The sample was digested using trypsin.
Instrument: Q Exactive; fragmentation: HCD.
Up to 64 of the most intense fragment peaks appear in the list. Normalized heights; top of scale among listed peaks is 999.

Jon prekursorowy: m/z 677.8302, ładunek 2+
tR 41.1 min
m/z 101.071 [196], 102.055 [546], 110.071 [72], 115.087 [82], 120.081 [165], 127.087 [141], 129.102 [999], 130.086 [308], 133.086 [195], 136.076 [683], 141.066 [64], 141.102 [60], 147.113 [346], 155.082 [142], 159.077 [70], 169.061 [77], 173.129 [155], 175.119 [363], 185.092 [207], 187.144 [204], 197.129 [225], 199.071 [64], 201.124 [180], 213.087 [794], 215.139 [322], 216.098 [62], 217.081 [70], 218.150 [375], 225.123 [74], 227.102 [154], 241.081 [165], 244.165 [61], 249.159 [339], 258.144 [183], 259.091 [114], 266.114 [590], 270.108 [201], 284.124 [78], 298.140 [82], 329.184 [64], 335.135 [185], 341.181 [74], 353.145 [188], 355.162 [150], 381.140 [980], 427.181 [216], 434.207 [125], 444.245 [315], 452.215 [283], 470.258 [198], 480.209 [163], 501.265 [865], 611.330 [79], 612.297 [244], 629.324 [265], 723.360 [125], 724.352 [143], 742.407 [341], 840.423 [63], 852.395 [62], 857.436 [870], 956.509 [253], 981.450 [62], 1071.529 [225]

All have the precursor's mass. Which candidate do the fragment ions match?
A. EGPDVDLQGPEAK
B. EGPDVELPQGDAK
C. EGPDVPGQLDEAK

A: EGPDVDLQGPEAK. How many b and y ions match? 10 for A, 6 for B and 6 for C.

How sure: 99%
Marked peaks: 129.10 -> y1-H2O+; 381.14 -> b4-H2O+; 857.44 -> y8+; 501.27 -> y5+; 213.09 -> internal PD; 266.11 -> b3-H2O+; 102.06 -> a1+; 218.15 -> y2+; 147.11 -> y1+; 742.41 -> y7+; 444.25 -> y4+; 130.09 -> y1-NH3+; 629.32 -> y6+; 956.51 -> y9+; 612.30 -> y6-NH3+; 1071.53 -> y10+; 427.18 -> internal PDVD; 185.09 -> internal PD-CO; 270.11 -> internal GPD; 101.07 -> immonium Q; 201.12 -> y2-NH3+; 480.21 -> b5-H2O+; 227.10 -> internal PE; 355.16 -> internal GPEA; 155.08 -> internal GP; 127.09 -> internal GP-CO; 298.14 -> internal PEA; 284.12 -> b3+; 169.06 -> b2-H2O+; 159.08 -> a2+; 329.18 -> y3-H2O+